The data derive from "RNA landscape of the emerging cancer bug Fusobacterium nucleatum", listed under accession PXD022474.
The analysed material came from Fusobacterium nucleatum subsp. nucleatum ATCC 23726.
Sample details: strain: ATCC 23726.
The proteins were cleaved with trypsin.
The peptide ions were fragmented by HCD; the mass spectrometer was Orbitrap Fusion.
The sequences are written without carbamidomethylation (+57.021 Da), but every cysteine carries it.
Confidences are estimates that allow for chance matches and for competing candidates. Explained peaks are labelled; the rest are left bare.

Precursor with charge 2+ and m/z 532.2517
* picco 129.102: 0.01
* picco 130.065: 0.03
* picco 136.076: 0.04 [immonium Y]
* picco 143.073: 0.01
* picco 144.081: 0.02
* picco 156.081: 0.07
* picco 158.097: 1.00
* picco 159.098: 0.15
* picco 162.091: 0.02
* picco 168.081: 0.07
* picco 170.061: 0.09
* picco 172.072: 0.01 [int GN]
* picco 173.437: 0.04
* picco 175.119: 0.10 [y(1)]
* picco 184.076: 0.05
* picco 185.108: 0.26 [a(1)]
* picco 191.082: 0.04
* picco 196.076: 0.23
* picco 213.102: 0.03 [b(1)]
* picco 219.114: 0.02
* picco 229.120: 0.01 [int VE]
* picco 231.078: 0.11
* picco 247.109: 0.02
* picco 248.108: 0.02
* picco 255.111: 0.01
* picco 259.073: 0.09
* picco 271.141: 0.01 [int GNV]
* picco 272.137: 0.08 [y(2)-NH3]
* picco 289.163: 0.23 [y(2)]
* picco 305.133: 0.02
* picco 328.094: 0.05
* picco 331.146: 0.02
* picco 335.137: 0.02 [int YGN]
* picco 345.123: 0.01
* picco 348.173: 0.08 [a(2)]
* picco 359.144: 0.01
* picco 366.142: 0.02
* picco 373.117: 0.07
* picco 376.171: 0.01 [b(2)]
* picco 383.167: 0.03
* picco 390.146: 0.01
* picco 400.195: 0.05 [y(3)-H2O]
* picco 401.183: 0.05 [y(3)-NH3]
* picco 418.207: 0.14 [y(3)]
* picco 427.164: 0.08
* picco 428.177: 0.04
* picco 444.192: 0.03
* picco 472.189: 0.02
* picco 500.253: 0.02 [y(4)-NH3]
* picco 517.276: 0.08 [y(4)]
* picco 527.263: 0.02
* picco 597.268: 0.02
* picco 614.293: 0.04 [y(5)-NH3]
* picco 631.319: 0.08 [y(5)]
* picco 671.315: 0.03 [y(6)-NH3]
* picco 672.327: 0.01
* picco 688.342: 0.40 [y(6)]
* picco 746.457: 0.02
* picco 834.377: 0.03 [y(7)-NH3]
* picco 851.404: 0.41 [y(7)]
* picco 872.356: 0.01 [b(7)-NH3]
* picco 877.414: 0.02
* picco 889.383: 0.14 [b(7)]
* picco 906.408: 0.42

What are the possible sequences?
(+26.02)-WYGNVENR (confidence 85%); else other (confidence 15%)

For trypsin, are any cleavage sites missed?
No, none.

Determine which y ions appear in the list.
y1, y2, y3, y4, y5, y6 and y7.